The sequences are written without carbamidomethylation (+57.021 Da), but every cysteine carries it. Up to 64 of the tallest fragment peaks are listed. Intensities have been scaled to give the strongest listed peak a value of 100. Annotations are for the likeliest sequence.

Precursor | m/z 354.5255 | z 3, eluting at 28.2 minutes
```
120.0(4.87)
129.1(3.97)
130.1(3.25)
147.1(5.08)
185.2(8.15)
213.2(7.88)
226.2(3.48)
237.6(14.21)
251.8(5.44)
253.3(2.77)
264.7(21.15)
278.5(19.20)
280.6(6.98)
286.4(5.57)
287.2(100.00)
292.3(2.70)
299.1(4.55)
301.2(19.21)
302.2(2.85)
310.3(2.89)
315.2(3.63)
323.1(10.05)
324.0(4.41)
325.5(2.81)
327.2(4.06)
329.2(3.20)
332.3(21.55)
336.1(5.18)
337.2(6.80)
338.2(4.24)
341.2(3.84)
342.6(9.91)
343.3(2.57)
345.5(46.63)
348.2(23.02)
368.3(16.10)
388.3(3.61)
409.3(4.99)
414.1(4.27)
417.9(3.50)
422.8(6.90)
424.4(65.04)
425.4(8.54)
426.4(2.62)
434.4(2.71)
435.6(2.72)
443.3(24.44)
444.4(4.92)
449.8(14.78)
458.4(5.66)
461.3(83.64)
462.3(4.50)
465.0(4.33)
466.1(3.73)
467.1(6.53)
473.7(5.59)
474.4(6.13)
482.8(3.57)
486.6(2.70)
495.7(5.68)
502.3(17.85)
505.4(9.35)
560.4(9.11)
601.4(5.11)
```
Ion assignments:
y1 +K	147.1
y3 +NA	332.3
y4 +E	461.3
y5 +V	560.4
b2 +(+26.02)-AK	226.2
b4 +EF	502.3
b5 +V	601.4
b5²⁺	301.2
y6-H2O²⁺	345.5
Imm-F	120.0
y4 13C	462.3
Match: (+26.02)-AKEFVENAK
Match probability: 85%
Theoretical neutral mass: 1060.5553 Da
Mass error: -0.6 ppm
Intensity explained: 30%
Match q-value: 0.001
Measured neutral mass: 1060.555 Da
Order taken from the database: A1-K2, E3-F4, N7-A8

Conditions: Sampled organism(s): Staphylococcus aureus subsp. aureus str. Newman. Glass-bead lysis, TCEP reduction, iodoacetamide alkylation, tryptic in-solution digest, C18 ZipTip desalting; nanoLC (20 cm C18, 180 min acetonitrile gradient) on Orbitrap Elite/Velos Pro, full scan at 60,000 resolution, top-20 CID MS/MS in ion trap. Peptides were generated by digestion with trypsin. Fragmentation by CID. Low-resolution MS/MS; allow 0.5 m/z on fragment masses.